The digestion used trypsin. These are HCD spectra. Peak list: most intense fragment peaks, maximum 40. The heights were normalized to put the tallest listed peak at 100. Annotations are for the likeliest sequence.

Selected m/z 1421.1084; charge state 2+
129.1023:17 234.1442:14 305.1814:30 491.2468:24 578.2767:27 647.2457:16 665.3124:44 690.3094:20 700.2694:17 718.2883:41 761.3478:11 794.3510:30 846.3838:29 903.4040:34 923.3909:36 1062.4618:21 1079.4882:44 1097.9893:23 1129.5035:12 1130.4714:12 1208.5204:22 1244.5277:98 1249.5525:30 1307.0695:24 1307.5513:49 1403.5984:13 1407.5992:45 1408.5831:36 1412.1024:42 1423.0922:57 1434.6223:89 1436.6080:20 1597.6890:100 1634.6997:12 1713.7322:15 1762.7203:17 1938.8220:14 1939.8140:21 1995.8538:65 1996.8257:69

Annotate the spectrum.
y2	234.14
y3	305.18
y5	491.25
y6	578.28
y7	665.31
y8	794.35
y9	923.39
y11	1079.49
y12	1208.52
y14	1434.62
y15	1597.69
y18	1938.82
y19	1995.85
y20(2+)	1062.46
y21(2+)	1097.99
y24(2+)	1249.55
y25(2+)	1307.07
b6	647.25
b7	718.29
b8	846.38
b9	903.40
b11	1129.50
b12	1244.53
b13	1407.60
b16	1762.72
y1-18	129.10
b7-18	700.27
precursor-18(2+)	1412.10
y18 iso1	1939.81

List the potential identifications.
  LDDSSEAKGPEDYPEEGVEESSGEASK (99%)

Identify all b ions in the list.
b6, b7, b8, b9, b11, b12, b13 and b16.

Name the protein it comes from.
DNA excision repair protein ERCC-6-like (ERCC6L, Q2NKX8), residues 1114 to 1140.

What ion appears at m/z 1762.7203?
You are looking at b16 at m/z 1762.7203, which corresponds to the first 16 residues (LDDSSEAKGPEDYPEE), charge 1+.